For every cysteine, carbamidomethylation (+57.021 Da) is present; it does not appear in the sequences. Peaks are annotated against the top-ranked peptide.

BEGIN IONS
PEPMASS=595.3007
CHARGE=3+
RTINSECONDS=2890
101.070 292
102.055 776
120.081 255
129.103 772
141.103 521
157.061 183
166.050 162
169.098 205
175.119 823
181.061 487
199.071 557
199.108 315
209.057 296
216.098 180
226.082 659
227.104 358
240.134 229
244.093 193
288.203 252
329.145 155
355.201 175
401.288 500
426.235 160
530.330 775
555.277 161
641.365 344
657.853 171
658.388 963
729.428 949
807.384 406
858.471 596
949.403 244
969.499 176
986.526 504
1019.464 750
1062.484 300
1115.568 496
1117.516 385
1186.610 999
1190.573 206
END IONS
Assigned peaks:
175.119	y1+
288.203	y2+
401.288	y3+
530.330	y4+
658.388	y5+
729.428	y6+
858.471	y7+
986.526	y8+
1115.568	y9+
1186.610	y10+
657.853	y11++
244.093	b2+
641.365	y5-NH3+
969.499	y8-NH3+
226.082	b2-H2O+
102.055	a1+
216.098	a2+
199.108	internal PE-CO
227.104	internal PE
329.145	internal AEQ
426.235	internal PEKA
555.277	internal PEKAE
101.070	immonium Q
Shortlist:
1. ENPEKAEQEAQELLR (very high, 99%)
Modified residues: none
Formula: C74H122N22O29
Calculated mass: 1782.8748 Da
Precursor mass error: +3.1 ppm
Share of listed intensity explained: 64%
Bond coverage: 12 of 14
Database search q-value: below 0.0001
Order not fixed by the main ion series: E1-N2, P3-E4

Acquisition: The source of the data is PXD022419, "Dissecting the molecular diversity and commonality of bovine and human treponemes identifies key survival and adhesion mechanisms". Sample conditions: material: cell pellet. Digest: trypsin. Acquired on Q Exactive.